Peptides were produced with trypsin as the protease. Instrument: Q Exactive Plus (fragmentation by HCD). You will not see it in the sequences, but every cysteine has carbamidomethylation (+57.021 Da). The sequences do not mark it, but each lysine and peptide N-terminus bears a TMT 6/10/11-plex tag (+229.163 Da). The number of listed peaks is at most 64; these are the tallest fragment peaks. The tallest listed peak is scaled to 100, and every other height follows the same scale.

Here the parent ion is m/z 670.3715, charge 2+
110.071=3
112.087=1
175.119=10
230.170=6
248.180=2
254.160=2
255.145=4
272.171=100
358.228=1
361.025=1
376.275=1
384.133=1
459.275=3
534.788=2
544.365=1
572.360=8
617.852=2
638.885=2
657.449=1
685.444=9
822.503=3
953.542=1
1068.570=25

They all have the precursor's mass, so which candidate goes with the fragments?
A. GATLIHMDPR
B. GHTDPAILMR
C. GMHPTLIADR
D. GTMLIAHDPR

Option A. b and y ions matched: 10 for A, 1 for B, 1 for C and 5 for D.

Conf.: secure
Labelled peaks:
175.119 → y1
272.171 → y2
358.228 → b2
459.275 → b3
572.360 → b4
685.444 → b5
822.503 → b6
953.542 → b7
1068.570 → b8
534.788 → b8²⁺
254.160 → y2-H2O
255.145 → y2-NH3
544.365 → a4
657.449 → a5
384.133 → internal-HMD
110.071 → immonium H
112.087 → immonium R-NH3
230.170 → whole tag